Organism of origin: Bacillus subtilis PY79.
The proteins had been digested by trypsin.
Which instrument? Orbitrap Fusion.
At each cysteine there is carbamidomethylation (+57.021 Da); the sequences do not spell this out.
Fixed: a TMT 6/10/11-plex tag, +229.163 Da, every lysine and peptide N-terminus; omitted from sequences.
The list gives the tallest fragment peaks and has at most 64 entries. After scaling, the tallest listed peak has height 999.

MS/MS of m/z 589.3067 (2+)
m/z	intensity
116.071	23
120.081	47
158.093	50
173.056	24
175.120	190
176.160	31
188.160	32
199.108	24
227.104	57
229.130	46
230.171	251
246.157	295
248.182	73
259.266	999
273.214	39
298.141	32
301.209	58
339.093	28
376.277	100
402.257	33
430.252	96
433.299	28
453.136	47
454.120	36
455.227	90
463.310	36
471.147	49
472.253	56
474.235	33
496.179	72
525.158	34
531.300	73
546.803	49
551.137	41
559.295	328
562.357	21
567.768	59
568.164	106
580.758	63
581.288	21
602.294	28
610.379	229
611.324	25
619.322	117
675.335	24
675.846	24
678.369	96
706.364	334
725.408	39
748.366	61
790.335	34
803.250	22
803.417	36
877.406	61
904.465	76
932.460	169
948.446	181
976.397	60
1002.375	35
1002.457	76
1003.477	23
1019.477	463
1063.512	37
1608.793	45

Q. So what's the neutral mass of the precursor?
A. Applying (m/z − 1.00728) × 2 yields 1176.599 Da.

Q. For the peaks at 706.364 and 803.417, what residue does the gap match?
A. For a gap of 97.053, the match is proline (P), with residue mass 97.053.

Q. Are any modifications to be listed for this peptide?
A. The answer is no.

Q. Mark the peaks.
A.
ion	m/z
Imm-F	120.081
y1-17	158.093
y1	175.120
y2-17	229.130
whole tag	230.171
y2	246.157
a1	273.214
PEA internal	298.141
b1	301.209
a2	402.257
b2	430.252
y4-17	455.227
y4	472.253
a3	531.300
b3	559.295
y5-17	602.294
y5	619.322
a4	678.369
b4	706.364
y6	748.366
b5	803.417
y7	877.406
a6	904.465
b6	932.460

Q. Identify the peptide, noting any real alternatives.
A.
1. AEEFPEAR	high, 99%

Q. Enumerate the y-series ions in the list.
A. y1, y2, y4, y5, y6 and y7.

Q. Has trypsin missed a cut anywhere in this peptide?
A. No.